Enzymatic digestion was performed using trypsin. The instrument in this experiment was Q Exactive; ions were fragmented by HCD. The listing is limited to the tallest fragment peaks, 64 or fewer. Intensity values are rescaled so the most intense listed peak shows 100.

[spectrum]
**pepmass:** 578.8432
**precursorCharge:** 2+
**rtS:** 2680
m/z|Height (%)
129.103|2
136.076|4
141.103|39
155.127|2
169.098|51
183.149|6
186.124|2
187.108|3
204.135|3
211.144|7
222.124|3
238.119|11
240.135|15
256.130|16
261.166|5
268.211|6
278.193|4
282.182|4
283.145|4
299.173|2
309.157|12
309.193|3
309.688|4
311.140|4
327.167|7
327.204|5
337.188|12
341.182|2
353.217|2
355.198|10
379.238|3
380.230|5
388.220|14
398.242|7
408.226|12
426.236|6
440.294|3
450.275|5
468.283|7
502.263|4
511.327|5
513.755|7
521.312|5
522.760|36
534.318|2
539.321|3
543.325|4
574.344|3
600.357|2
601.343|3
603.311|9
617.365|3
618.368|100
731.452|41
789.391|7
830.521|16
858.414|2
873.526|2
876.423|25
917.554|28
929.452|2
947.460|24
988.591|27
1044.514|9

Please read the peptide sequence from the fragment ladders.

A precursor at m/z 578.8432 with charge 2+ means a neutral mass of 1155.672 Da.

In the y series, reading runs from the C-terminus and begins at water plus a proton (19.018):
y? 278.193: +259.175 = an unread stretch
y? 379.238: +101.045 = T
y? 450.275: +71.037 = A
y? 521.312: +71.037 = A
y? 618.368: +97.056 = P
y? 731.452: +113.084 = L/I
y? 830.521: +99.069 = V
y? 917.554: +87.033 = S
y? 988.591: +71.037 = A
The whole peptide (MH+) lies 168.09 above the last y ion, matching a gap consistent with A + P

For the b series, read from the N-terminus and start from a proton (1.007):
b2 169.098: +168.091 = a gap consistent with A + P
b3 240.135: +71.037 = A
b4 327.167: +87.032 = S
b5 426.236: +99.069 = V
b6 539.321: +113.085 = L/I

Combined: [168.091]ASVLPAAT[259.175]. These steps give only the mass of each gap. Mass does not tell L from I, so L stands for either.

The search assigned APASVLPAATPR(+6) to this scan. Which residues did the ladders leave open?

168.091 Da is AP, whose residues add up to 168.090.
259.175 Da is PR(+6), whose residues add up to 259.174.
Calculated mass 1155.671 Da; observed 1155.672 Da.

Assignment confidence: confident
Identified fragments:
141.103,a2
169.098,b2
183.149,internal LP-CO
187.108,internal SV
211.144,internal LP
222.124,b3-H2O
238.119,internal PAS-H2O
240.135,b3
256.130,internal PAS
261.166,y2-NH3
278.193,y2
282.182,internal LPA
299.173,a4
309.157,b4-H2O
309.688,y6++
327.167,b4
341.182,internal PAAT
353.217,internal LPAA
355.198,internal PASV
379.238,y3
398.242,a5
408.226,b5-H2O
426.236,b5
450.275,y4
468.283,internal PASVL
511.327,a6
521.312,y5
534.318,y11-H2O++
539.321,b6
543.325,y11++
600.357,y6-H2O
601.343,y6-NH3
618.368,y6
731.452,y7
830.521,y8
917.554,y9
988.591,y10